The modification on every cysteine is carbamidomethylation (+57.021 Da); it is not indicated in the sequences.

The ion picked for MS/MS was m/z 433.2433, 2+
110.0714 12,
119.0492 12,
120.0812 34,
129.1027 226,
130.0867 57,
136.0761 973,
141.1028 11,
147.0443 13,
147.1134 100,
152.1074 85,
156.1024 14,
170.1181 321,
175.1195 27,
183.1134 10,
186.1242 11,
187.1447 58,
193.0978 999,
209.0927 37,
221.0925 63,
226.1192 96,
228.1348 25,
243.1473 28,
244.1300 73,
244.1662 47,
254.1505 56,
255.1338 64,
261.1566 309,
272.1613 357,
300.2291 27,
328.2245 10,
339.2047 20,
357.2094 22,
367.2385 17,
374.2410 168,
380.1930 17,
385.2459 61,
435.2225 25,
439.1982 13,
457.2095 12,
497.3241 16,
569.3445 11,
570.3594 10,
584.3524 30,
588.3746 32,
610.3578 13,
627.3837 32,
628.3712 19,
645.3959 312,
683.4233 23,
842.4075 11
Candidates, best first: {"GYGK[hydroxyisobutyryl]INK": "good, 90%"}
Explained intensity: 78%; Backbone bonds with an ion: 5 of 6; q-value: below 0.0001; Protein match: Large ribosomal subunit protein uL30 (Rpl7, P14148)
What each peak is: 129.1027 y1-H2O | 130.0867 y1-NH3 | 136.0761 imm Y | 147.1134 y1 | 193.0978 a2 | 221.0925 b2 | 228.1348 int. IN | 243.1473 y2-H2O | 244.1300 y2-NH3 | 244.1662 int. GK[hydroxyisobutyryl]-CO | 261.1566 y2 | 272.1613 int. GK[hydroxyisobutyryl] | 300.2291 int. K[hydroxyisobutyryl]I-CO | 328.2245 int. K[hydroxyisobutyryl]I | 374.2410 y3 | 385.2459 int. GK[hydroxyisobutyryl]I | 435.2225 int. YGK[hydroxyisobutyryl] | 570.3594 y4-H2O | 588.3746 y4 | 628.3712 y5-NH3 | 645.3959 y5

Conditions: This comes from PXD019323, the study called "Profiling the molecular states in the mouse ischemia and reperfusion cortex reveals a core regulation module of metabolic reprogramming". The origin of the sample is Mus musculus. The peptides result from digestion with trypsin. For these measurements the instrument was Q Exactive Plus and fragmentation was done by HCD.